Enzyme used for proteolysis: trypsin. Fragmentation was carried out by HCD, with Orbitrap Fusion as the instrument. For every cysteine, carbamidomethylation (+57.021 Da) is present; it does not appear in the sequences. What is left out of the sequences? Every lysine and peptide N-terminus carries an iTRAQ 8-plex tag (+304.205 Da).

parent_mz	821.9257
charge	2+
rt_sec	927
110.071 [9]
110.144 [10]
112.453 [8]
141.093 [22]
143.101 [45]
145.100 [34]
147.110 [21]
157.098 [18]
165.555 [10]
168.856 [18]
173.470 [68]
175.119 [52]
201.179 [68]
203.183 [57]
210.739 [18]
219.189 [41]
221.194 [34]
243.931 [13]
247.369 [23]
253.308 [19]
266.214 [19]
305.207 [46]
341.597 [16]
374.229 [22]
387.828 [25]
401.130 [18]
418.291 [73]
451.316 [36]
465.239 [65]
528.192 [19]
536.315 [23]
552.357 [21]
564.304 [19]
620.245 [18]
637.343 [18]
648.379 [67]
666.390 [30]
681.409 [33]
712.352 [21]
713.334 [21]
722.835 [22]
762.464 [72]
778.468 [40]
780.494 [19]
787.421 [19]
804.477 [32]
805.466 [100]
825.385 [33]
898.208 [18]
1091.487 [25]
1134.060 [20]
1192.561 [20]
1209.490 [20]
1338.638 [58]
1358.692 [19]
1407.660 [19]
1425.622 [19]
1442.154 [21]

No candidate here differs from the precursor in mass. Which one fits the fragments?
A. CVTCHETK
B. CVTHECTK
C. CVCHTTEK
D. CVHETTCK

A: CVTCHETK.

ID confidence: confident
What each peak is:
110.071	imm(H)
451.316	y1
465.239	b1
536.315	a2
552.357	y2
564.304	b2
681.409	y3
825.385	b4
1091.487	b6
1192.561	b7